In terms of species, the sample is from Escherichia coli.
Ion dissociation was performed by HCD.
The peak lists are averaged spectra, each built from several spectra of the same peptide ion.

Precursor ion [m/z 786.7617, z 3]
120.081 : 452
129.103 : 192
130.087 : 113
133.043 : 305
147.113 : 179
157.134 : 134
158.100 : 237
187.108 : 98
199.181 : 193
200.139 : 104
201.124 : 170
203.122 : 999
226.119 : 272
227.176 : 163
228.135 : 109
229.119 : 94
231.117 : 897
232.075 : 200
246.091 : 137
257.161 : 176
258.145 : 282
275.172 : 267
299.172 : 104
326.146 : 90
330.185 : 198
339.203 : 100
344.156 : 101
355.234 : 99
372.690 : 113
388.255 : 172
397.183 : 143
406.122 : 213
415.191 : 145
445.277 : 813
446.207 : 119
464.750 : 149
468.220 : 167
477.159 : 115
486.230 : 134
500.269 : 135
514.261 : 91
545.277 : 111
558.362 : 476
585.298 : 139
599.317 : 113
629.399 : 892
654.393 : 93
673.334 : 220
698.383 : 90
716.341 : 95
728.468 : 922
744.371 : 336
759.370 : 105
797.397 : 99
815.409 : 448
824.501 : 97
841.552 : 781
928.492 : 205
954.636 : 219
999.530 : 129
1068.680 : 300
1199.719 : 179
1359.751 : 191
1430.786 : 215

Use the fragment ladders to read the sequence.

A neutral mass of 2357.263 Da follows from the precursor at m/z 786.7617 with charge 3+.

Series: y; read from: C-terminus; start: water plus a proton (19.018):
y1 147.113: +128.095 = K
y2 275.172: +128.059 = Q
y3 388.255: +113.083 = L/I
y4 445.277: +57.022 = G
y5 558.362: +113.085 = L/I
y6 629.399: +71.037 = A
y7 728.468: +99.069 = V
y8 841.552: +113.084 = L/I
y9 954.636: +113.084 = L/I
y10 1068.680: +114.044 = N
y11 1199.719: +131.039 = M
y(n) 1359.751: +160.032 = a gap that could be C + G
y(n) 1430.786: +71.035 = A
From the final y ion to the full peptide (MH+): 927.48 = an open gap

b-ion ladder, read starting at the N-terminus, from a single proton (1.007):
b2 231.117: +230.110 = a gap that could be E + T, or M + V
b3 330.185: +99.068 = V
b(n) 545.277: +215.092 = a gap that could be N + T, or Q + S
b(n) 673.334: +128.057 = a gap that could be Q, or A + G
b(n) 744.371: +71.037 = A
b(n) 815.409: +71.038 = A
b(n) 928.492: +113.083 = L/I
b(n) 999.530: +71.038 = A

Reading, N- to C-terminus: <gap 230.110>V<gap 215.092><gap 128.057>AALA<gap 160.032>MNLLVALGLQK (unresolved stretches are given as masses). Any L could be I.

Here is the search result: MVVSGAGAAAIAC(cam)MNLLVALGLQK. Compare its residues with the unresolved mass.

230.110 Da is MV, whose residues add up to 230.109.
215.092 Da is SGA, whose residues add up to 215.091.
128.057 Da is GA, whose residues add up to 128.059.
160.032 Da is C(cam), whose residues add up to 160.031.
The peptide's calculated mass is 2357.263 Da.

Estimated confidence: near certain, 99%
Fragment annotation: 203.12: a2, 728.47: y7, 231.12: b2, 629.40: y6, 445.28: y4, 841.55: y8, 558.36: y5, 815.41: b10, 744.37: b9, 133.04: C(cam) immonium, 1068.68: y10, 258.15: y2-17, 275.17: y2, 673.33: b8, 954.64: y9, 1430.79: y13, 406.12: int. C(cam)MN, 928.49: b11, 232.08: int. AC(cam), 330.19: b3, 199.18: int. LL-28, 129.10: y1-18, 1359.75: y12, 1199.72: y11, 147.11: y1, 257.16: y2-18, 388.26: y3, 227.18: int. LL, 246.09: int. MN, 999.53: b12, 477.16: int. AC(cam)MN, 130.09: y1-17, 545.28: b6, 228.14: int. NL, 299.17: int. GLQ, 200.14: int. NL-28, 355.23: int. ALGL, 797.40: b10-18, 187.11: int. VS